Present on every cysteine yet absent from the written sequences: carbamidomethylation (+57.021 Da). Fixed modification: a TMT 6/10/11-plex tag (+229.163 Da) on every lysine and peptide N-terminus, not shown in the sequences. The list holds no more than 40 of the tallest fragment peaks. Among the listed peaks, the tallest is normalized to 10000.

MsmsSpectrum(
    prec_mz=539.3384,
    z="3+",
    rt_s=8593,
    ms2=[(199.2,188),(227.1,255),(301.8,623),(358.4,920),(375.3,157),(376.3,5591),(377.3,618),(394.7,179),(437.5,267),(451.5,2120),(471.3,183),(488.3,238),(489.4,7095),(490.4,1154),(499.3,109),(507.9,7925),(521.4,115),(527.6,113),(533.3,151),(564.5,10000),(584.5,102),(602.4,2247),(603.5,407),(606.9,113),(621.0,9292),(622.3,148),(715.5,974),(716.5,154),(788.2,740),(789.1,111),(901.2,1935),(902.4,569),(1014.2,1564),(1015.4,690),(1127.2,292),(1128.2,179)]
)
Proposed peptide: TLDNDILLIK (very strong)
Monoisotopic mass: 1614.9962 Da; Mass error: -1.8 ppm; Share of listed intensity explained: 95%; Cleavages seen: 5 of 9; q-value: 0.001; Precursor neutral mass: 1614.993 Da; Order not shown by the fragments: T1-D5
Ions assigned: y3++ = 301.8; y4++ = 358.4; y1 = 376.3; y1 isotope = 377.3; b6++ = 451.5; y2 = 489.4; y2 isotope = 490.4; b7++ = 507.9; b8++ = 564.5; y3 = 602.4; y3 isotope = 603.5; b9++ = 621.0; y4 = 715.5; y4 isotope = 716.5; b5 = 788.2; b5 isotope = 789.1; b6 = 901.2; b6 isotope = 902.4; b7 = 1014.2; b7 isotope = 1015.4

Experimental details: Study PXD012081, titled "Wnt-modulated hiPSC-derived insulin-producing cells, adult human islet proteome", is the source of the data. The sample was prepared from Homo sapiens. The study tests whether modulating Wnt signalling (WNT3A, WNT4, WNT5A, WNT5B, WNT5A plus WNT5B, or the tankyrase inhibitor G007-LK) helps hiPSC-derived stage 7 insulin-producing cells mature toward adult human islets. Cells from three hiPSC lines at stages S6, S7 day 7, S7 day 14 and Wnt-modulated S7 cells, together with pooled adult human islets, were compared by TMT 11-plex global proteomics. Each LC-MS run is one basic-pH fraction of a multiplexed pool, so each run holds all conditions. Sample details: run type: fraction series; material: hiPSC-derived pancreatic endocrine cells and adult pancreatic islets (mixed in TMT pool); extract: basic pH reversed-phase peptide fraction. Protein digestion was performed with trypsin. For these measurements the instrument was Orbitrap Fusion and fragmentation was done by CID. Fragment m/z values are accurate only to about 0.5.